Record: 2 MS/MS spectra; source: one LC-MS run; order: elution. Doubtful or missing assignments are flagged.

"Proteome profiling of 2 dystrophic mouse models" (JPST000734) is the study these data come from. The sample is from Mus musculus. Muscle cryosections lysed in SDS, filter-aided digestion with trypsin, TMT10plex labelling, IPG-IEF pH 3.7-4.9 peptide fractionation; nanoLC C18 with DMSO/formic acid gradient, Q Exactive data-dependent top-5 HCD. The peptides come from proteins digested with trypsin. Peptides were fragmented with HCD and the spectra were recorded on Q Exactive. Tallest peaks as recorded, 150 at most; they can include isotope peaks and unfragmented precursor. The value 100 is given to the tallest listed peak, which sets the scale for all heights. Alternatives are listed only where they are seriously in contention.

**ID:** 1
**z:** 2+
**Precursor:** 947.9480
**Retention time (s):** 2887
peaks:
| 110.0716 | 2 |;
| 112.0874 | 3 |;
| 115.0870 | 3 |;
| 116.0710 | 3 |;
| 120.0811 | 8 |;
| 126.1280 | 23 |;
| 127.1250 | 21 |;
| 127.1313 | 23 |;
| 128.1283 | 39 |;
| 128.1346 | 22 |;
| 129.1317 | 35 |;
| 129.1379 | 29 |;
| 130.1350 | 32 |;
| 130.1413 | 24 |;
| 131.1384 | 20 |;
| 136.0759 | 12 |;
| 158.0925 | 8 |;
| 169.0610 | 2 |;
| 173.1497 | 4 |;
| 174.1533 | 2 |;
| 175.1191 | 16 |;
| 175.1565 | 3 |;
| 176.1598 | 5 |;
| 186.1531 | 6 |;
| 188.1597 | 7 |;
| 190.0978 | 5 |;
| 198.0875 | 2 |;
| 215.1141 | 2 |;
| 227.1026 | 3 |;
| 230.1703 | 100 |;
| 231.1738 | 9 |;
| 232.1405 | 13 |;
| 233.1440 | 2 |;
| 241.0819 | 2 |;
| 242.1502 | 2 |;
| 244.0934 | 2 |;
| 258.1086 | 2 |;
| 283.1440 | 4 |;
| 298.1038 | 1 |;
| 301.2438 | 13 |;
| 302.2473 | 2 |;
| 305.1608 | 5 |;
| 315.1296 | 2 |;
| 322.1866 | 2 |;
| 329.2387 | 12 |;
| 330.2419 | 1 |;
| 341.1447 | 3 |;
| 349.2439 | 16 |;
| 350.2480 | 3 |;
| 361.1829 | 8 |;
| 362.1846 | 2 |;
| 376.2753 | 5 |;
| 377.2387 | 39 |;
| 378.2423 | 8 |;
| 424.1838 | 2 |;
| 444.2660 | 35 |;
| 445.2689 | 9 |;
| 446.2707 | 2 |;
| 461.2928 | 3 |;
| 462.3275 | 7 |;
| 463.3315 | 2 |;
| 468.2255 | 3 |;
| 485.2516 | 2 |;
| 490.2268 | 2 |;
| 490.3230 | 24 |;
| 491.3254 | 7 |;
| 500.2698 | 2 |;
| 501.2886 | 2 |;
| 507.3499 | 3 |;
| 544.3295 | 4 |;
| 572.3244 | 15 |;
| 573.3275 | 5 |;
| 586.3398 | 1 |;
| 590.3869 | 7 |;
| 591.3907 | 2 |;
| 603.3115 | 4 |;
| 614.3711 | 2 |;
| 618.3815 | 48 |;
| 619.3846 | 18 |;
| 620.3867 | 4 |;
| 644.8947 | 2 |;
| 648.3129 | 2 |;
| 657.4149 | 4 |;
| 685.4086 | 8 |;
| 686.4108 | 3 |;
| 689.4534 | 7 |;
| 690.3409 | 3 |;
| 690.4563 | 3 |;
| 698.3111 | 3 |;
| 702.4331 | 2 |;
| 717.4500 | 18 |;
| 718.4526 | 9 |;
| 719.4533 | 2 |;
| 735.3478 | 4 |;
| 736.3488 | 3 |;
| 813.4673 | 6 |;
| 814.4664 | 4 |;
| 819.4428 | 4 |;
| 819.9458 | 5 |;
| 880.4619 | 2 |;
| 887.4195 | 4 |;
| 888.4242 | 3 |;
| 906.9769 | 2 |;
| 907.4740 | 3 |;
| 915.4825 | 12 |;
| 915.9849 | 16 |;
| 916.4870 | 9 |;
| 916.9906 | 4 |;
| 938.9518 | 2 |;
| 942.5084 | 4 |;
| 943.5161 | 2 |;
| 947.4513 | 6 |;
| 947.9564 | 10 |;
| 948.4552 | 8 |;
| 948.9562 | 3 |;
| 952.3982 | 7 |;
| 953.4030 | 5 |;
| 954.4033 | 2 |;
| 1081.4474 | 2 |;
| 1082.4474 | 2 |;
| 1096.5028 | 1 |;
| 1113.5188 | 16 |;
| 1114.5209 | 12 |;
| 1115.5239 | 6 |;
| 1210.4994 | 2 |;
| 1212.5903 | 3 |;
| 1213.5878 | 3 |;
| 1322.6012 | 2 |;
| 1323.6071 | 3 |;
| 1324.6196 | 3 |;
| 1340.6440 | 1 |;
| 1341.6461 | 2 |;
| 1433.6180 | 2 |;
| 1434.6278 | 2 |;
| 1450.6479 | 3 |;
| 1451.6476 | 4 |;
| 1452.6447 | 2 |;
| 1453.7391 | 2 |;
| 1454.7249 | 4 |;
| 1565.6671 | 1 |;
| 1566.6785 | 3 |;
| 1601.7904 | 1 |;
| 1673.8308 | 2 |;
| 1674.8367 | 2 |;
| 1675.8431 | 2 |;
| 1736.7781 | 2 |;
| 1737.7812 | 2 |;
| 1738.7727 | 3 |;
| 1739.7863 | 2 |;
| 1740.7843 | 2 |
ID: (tmt)-VDQLQEGC(cam)SYYFR selected as M+1
Assignment confidence: 0.90
Runners-up: nothing close
Monoisotopic mass: 1892.8930 Da
Taxon: Mus musculus
Observed mass: 1893.881 Da (M+1 peak)
Annotated peaks:
- 112.0874: Imm-R-NH3
- 120.0811: Imm-F
- 126.1280: reporter
- 127.1250: reporter
- 127.1313: reporter
- 128.1283: reporter
- 128.1346: reporter
- 129.1317: reporter
- 129.1379: reporter
- 130.1350: reporter
- 130.1413: reporter
- 131.1384: reporter
- 136.0759: Imm-Y
- 158.0925: y1-NH3
- 175.1191: y1
- 230.1703: tag ion
- 231.1738: tag ion isotope
- 301.2438: a1
- 302.2473: a1 isotope
- 305.1608: y2-NH3
- 315.1296: int. QEG
- 322.1866: y2
- 329.2387: b1
- 330.2419: b1 isotope
- 444.2660: b2
- 445.2689: b2 isotope
- 446.2707: b2 2nd isotope
- 468.2255: y3-NH3
- 485.2516: y3
- 544.3295: a3
- 572.3244: b3
- 573.3275: b3 isotope
- 648.3129: y4
- 657.4149: a4
- 685.4086: b4
- 686.4108: b4 isotope
- 735.3478: y5
- 736.3488: y5 isotope
- 813.4673: b5
- 814.4664: b5 isotope
- 942.5084: b6
- 943.5161: b6 isotope
- 947.4513: parent++
- 947.9564: parent++ isotope
- 948.4552: parent++ 2nd isotope
- 948.9562: parent++ 3rd isotope
- 952.3982: y7
- 953.4030: y7 isotope
- 954.4033: y7 2nd isotope
- 1081.4474: y8
- 1082.4474: y8 isotope
- 1433.6180: y11-NH3
- 1434.6278: y11-NH3 isotope
- 1450.6479: y11
- 1451.6476: y11 isotope
- 1452.6447: y11 2nd isotope
- 1565.6671: y12
- 1566.6785: y12 isotope

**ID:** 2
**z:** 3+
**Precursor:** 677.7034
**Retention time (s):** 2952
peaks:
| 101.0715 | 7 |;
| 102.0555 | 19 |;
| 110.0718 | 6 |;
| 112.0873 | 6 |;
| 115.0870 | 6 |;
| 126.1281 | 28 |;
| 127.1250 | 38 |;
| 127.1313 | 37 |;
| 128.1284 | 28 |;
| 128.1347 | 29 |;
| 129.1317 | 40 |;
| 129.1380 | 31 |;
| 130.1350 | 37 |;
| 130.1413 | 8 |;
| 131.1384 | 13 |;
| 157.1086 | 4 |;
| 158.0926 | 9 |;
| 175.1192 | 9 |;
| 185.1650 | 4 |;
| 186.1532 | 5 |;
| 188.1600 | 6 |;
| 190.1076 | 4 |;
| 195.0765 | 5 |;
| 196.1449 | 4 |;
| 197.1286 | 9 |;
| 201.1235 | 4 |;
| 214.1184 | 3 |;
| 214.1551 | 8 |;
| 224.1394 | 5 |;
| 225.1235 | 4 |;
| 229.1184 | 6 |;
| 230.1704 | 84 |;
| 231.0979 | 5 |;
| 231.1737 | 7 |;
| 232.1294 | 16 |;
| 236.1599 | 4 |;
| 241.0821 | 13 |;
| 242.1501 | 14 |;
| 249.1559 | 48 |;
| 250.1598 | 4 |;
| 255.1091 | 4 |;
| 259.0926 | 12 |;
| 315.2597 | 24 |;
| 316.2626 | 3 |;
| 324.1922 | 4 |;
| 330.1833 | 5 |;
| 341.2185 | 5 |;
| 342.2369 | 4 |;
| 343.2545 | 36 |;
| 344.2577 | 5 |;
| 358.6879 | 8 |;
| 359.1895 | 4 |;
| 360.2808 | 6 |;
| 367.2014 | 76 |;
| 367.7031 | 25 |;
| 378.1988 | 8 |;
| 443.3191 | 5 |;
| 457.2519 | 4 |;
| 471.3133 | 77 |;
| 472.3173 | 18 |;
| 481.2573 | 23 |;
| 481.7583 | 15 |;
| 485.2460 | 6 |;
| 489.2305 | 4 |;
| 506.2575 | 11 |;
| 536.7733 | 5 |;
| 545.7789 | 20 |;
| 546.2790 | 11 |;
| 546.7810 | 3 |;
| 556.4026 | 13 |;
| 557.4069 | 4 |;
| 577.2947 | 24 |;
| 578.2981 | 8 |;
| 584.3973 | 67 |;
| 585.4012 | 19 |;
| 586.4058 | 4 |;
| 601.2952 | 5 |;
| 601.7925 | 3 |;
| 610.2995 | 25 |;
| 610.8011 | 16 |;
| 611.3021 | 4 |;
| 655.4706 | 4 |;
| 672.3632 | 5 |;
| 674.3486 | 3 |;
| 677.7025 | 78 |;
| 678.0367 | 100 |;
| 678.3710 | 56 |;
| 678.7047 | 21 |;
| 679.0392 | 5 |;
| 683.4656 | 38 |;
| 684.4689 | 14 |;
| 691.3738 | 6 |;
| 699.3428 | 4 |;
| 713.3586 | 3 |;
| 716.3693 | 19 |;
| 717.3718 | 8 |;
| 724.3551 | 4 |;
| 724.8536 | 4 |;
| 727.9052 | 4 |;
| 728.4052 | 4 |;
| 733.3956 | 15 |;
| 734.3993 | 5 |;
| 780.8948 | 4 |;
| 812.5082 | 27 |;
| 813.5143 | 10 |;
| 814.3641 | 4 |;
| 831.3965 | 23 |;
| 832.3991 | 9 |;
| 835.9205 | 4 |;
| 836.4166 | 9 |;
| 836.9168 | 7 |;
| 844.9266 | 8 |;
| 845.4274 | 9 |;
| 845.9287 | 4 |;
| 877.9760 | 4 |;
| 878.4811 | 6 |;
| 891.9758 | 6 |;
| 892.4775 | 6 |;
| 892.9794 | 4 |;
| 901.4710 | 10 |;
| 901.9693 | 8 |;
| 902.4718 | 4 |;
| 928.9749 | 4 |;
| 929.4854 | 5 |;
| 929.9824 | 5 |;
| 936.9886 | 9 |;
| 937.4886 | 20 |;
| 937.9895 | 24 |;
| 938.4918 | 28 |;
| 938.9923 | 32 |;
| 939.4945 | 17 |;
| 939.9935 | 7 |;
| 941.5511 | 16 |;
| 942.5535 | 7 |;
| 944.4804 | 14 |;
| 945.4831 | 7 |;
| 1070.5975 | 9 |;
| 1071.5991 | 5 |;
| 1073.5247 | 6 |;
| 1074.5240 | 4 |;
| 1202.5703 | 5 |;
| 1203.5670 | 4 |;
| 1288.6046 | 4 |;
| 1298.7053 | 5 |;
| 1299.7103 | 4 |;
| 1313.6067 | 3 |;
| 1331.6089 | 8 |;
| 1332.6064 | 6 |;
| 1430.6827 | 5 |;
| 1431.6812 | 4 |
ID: no reliable match
Observed mass: 2030.088 Da